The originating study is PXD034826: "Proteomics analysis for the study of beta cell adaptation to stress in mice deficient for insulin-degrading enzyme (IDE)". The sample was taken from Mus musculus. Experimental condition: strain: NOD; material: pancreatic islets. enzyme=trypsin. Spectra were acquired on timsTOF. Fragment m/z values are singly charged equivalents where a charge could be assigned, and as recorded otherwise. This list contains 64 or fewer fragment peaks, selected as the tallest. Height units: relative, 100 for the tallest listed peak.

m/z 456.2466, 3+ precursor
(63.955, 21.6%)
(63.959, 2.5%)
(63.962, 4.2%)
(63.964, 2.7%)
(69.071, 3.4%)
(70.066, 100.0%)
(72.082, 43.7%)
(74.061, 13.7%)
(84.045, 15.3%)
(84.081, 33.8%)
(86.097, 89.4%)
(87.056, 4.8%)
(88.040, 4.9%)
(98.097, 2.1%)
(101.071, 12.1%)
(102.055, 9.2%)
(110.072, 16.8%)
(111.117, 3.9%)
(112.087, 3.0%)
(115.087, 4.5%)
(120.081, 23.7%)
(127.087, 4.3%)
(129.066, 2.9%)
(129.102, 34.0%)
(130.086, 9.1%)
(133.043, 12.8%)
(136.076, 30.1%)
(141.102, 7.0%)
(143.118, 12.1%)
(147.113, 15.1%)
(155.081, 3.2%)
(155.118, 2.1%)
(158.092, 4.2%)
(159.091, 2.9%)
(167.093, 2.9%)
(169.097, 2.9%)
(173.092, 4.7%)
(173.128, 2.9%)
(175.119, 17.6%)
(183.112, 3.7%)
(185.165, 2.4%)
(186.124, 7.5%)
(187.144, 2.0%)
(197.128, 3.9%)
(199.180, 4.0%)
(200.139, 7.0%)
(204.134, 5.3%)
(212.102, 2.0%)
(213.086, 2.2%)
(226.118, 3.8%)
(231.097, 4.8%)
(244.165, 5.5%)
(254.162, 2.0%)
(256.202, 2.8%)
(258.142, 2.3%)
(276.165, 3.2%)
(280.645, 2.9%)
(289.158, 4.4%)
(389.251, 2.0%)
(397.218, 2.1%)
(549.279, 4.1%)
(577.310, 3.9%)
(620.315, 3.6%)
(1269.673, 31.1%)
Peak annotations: 70.07 is imm(P), 72.08 is imm(V), 74.06 is imm(T), 84.05 is imm(E-H2O), 86.10 is imm(L/I), 102.06 is imm(E), 112.09 is imm(R-NH3), 133.04 is imm(C(cam)), 158.09 is y1-NH3, 175.12 is y1, 186.12 is y3-H2O 2+, 254.16 is internal PR, 276.17 is y2, 280.65 is b5-NH3 2+, 289.16 is b5 2+, 389.25 is y3, 549.28 is y4, 577.31 is b5, 620.32 is y5, 1269.67 is y11
Top hit: PPRPEVAAC[Carbamidomethyl]ITR, 0.85; or none of these, 0.15
Mods: carbamidomethylation on C9
Formula: C58H99N19O17S
Monoisotopic mass: 1365.7187 Da
Precursor mass error: -0.5 ppm
Matched intensity: 53%
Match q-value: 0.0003
Species: Mus musculus
Measured neutral mass: 1365.718 Da
Peptide ends: one end was not made by the enzyme